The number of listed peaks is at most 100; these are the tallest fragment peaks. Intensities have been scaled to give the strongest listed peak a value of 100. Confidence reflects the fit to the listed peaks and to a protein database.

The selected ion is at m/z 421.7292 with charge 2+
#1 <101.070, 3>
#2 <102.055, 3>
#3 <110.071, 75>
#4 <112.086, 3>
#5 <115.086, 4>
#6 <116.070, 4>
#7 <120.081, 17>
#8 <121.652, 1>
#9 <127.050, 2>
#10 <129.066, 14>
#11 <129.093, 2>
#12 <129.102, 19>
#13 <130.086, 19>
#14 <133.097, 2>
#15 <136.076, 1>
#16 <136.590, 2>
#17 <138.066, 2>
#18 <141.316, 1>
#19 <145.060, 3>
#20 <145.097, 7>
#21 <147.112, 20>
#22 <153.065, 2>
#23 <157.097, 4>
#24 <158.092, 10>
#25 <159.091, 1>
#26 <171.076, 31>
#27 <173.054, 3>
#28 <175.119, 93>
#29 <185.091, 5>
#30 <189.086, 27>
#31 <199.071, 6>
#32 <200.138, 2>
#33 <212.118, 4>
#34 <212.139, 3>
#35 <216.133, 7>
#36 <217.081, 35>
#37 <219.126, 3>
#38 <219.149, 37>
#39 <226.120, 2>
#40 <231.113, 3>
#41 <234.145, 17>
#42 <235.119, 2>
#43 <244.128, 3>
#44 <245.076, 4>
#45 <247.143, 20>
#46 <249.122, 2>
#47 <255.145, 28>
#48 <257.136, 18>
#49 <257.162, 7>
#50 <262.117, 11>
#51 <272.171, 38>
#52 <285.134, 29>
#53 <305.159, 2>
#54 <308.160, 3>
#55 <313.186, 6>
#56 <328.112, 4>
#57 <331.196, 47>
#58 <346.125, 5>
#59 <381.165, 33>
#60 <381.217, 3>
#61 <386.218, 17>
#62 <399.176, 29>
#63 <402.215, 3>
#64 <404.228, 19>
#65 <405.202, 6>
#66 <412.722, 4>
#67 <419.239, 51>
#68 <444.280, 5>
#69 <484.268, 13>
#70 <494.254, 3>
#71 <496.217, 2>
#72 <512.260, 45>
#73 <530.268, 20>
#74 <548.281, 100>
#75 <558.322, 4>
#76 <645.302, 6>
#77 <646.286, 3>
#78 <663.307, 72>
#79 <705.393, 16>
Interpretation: HFNLPSK
ID confidence: 99%
Formula: C39H59N11O10
Intensity explained: 36%
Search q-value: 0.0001
Observed mass: 841.444 Da
Matched peaks: 147.112 [y1] | 234.145 [y2] | 331.196 [y3] | 444.280 [y4] | 558.322 [y5] | 705.393 [y6] | 285.134 [b2] | 399.176 [b3] | 512.260 [b4] | 305.159 [b5^2] | 129.102 [y1-H2O] | 130.086 [y1-NH3] | 216.133 [y2-H2O] | 313.186 [y3-H2O] | 381.165 [b3-H2O] | 494.254 [b4-H2O] | 257.136 [a2] | 484.268 [a4] | 412.722 [parent-H2O^2] | 110.071 [immonium H] | 120.081 [immonium F]

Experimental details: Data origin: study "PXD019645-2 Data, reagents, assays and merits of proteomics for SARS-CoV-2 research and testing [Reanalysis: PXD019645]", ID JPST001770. The digest was prepared with trypsin. MS used: Orbitrap Fusion Lumos.